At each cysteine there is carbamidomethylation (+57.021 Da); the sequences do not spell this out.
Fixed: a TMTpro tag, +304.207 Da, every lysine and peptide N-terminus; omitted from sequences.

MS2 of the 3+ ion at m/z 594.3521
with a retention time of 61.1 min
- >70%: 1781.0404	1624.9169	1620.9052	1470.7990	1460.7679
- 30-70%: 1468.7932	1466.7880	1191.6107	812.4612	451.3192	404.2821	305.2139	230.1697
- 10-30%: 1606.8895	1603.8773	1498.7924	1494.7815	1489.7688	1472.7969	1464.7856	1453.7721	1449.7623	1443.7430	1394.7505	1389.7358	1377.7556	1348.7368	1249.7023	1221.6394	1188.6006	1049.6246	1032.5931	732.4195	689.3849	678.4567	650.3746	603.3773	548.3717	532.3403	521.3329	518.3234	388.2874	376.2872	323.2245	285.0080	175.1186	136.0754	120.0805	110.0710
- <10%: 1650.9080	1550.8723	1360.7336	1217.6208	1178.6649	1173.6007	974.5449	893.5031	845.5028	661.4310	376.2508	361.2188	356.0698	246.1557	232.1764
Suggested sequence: VQAELEEARK
Probability correct: 0.99
Modified residues: only the fixed ones
Molecular formula: C65[13C]14H135N17[15N]4O24
Explained intensity: 29%
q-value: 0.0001
Protein's organism: Mus musculus
Precursor neutral mass: 1780.034 Da
Order not shown by the fragments: A8-R9
Annotation: y1 (451.3192), y3 (678.4567), y6 (1049.6246), y7 (1178.6649), y8 (1249.7023), y9 (1377.7556), y9^2 (689.3849), b1 (404.2821), b2 (532.3403), b3 (603.3773), b4 (732.4195), b5 (845.5028), b6 (974.5449), y3-NH3 (661.4310), y6-NH3 (1032.5931), y9-NH3 (1360.7336), a1 (376.2872), parent (1781.0404), tag ion (305.2139)

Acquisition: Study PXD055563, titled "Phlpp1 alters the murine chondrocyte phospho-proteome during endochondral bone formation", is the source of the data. The sample is from Mus musculus. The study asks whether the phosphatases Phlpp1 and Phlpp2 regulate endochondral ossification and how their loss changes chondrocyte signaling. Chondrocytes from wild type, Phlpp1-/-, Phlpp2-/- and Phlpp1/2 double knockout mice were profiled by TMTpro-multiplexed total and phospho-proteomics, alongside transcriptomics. Sample details: material: chondrocytes; extract: total protein (unenriched); fraction: 11. The sample was digested using trypsin. The instrument used was Orbitrap Fusion Lumos.